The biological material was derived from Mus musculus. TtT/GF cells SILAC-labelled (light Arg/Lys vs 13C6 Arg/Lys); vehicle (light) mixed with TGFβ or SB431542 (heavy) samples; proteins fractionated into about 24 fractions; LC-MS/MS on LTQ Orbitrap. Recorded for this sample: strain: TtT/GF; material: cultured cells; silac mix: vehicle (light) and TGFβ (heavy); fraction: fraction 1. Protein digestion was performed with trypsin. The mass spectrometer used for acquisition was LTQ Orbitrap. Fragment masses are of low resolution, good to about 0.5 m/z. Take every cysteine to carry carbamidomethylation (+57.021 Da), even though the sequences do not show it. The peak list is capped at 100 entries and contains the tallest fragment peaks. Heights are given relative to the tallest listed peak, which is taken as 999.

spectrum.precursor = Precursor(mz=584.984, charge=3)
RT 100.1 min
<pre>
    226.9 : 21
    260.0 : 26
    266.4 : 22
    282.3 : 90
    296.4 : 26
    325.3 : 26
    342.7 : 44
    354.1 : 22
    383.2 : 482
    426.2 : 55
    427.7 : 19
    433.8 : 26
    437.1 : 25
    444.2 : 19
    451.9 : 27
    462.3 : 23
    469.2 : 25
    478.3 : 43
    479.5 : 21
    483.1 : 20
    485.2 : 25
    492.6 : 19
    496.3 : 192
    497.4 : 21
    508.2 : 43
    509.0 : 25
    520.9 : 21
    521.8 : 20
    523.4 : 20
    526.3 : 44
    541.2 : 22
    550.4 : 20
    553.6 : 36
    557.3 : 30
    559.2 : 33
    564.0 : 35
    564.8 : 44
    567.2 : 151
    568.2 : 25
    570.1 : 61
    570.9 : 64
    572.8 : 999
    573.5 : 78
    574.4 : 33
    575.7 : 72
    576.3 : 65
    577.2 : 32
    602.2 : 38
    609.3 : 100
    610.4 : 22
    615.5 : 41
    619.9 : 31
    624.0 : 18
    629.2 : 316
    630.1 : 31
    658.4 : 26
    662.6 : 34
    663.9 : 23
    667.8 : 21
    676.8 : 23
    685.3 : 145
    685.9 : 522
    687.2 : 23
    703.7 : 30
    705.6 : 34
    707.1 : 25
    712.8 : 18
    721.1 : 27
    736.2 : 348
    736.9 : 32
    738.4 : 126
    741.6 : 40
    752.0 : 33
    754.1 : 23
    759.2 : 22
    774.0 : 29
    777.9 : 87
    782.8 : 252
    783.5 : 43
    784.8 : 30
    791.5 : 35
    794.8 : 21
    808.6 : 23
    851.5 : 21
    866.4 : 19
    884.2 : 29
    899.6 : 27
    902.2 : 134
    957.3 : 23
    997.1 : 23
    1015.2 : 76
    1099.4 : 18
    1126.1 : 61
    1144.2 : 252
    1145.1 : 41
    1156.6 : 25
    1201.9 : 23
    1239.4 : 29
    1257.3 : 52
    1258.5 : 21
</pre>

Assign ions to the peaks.
282.3,y(2)
383.2,y(3)
444.2,b(5)
496.3,y(4)
497.4,y(4) iso1
572.8,b(11) 2+
609.3,y(5)
610.4,y(5) iso1
629.2,b(12) 2+
685.9,b(13) 2+
736.2,b(14) 2+
738.4,y(6)
777.9,b(15)-H2O 2+
782.8,y(14)-H2O 2+
851.5,y(7)
902.2,b(9)
1144.2,b(11)
1145.1,b(11) iso1

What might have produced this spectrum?
1) GLGTDEDTLIEILTTR[+6.0201] (secure)